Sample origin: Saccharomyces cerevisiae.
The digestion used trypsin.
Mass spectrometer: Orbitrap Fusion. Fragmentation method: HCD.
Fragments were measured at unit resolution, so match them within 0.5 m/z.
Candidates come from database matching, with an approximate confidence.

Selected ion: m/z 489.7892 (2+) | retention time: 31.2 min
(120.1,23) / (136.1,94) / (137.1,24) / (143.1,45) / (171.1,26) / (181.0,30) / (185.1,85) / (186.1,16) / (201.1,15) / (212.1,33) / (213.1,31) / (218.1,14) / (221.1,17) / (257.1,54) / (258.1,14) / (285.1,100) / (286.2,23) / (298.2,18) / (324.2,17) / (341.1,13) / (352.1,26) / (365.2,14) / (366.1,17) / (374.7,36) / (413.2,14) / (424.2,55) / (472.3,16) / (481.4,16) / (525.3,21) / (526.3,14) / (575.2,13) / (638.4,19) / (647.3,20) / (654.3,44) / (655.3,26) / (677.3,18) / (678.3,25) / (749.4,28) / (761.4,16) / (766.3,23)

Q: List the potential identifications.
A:
- LVQITPDGK(+8.01) (prob. 0.99)

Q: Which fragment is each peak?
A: 185.1 (a2) | 212.1 (y2) | 324.2 (b3-NH3) | 341.1 (b3) | 424.2 (y4) | 525.3 (y5) | 638.4 (y6) | 749.4 (b7-H2O or y7-NH3) | 766.3 (y7)

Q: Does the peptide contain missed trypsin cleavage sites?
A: Zero missed sites.

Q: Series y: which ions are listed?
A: y2, y4, y5, y6 and y7.